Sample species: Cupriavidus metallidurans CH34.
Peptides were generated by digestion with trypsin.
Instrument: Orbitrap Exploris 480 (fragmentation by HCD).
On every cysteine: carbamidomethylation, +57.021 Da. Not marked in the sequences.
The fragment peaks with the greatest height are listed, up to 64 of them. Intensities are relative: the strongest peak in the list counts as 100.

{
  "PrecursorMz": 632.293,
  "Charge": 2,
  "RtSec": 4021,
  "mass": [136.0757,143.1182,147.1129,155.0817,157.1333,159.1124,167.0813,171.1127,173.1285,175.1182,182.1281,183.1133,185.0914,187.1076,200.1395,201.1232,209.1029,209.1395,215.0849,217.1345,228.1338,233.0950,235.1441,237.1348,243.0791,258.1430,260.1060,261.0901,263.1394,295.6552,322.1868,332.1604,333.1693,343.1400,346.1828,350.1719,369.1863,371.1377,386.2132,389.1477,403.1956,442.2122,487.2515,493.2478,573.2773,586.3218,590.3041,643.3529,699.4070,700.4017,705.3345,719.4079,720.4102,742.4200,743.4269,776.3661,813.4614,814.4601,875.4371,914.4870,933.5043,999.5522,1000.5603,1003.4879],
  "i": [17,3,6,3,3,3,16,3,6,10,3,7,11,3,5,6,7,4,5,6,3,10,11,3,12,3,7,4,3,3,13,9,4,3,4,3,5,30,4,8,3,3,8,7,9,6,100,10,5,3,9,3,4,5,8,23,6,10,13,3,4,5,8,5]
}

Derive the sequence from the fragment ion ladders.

Precursor m/z 632.293 at 2+ works out to 1262.571 Da neutral mass.

y series, read from the C-terminus, beginning at water plus a proton (19.018):
y1 175.1182: +156.1004 = R
y3 346.1828: +171.0646 = possibly G + N
y4 493.2478: +147.0650 = F
y5 590.3041: +97.0563 = P
y6 705.3345: +115.0304 = D
y7 776.3661: +71.0316 = A
y8 875.4371: +99.0710 = V
y9 1003.4879: +128.0508 = Q
Taking the last y ion from MH+ leaves 260.09 = possibly E + M

In the b series, reading runs from the N-terminus and begins at a proton (1.007):
b2 261.0901: +260.0828 = possibly E + M
b3 389.1477: +128.0576 = Q

Sequence with mass gaps: [260.0828]QVADPF[171.0646]R.

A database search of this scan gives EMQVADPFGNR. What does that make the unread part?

EM accounts for the 260.0828 gap (calc. 260.083).
GN accounts for the 171.0646 gap (calc. 171.064).
The whole peptide comes to 1262.571 Da, against 1262.571 measured.

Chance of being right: 99%
Fragment assignments: {"VA-CO internal": 143.12, "VA internal": 171.11, "y1": 175.12, "QV-CO internal": 200.14, "QV internal": 228.13, "a2": 233.10, "b2-H2O": 243.08, "MQ internal": 260.11, "b2": 261.09, "y5++": 295.66, "y3": 346.18, "b3-H2O": 371.14, "b3": 389.15, "y4": 493.25, "y5-NH3": 573.28, "y5": 590.30, "y6": 705.33, "y7": 776.37, "y8": 875.44, "y9": 1003.49}